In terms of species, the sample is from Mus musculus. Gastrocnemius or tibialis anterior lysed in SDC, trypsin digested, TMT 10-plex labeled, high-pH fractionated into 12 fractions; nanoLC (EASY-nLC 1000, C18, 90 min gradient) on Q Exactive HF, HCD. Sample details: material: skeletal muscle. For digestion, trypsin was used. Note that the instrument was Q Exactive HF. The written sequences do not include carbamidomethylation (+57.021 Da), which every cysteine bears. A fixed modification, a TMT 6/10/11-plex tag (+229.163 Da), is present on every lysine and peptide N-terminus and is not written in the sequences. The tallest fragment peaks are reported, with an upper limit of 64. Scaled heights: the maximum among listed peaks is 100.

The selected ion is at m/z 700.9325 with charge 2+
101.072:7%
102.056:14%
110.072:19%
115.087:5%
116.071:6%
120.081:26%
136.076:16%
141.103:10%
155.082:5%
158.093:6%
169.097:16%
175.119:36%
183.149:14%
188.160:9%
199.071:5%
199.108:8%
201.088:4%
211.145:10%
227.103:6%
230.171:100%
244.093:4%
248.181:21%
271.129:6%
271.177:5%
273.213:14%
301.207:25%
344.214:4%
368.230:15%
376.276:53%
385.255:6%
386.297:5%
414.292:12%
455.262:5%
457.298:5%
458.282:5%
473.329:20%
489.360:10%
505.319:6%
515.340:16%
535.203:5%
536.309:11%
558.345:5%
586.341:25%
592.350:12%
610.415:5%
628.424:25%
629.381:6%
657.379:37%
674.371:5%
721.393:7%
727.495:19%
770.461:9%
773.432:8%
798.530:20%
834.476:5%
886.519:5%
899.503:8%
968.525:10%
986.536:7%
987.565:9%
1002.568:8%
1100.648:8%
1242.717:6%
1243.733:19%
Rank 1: ALTLVAMSPLR (secure)
Modifications: only the fixed ones; Monoisotopic mass: 1399.8424 Da; Matched intensity: 41%; Protein match: Cullin-associated NEDD8-dissociated protein 2 (Cand2, Q6ZQ73); Location: 632-642; Order not fixed by the main ion series: M7-S8, P9-L10
Peak assignments: 158.093 = y1-NH3, 175.119 = y1, 230.171 = cleaved tag, 271.177 = y2-NH3, 273.213 = a1, 301.207 = b1, 368.230 = y3-NH3, 385.255 = y3, 386.297 = a2, 414.292 = b2, 455.262 = y4-NH3, 515.340 = b3, 610.415 = b4-H2O, 628.424 = b4, 674.371 = y6, 727.495 = b5, 773.432 = y7, 798.530 = b6, 886.519 = y8, 987.565 = y9, 1100.648 = y10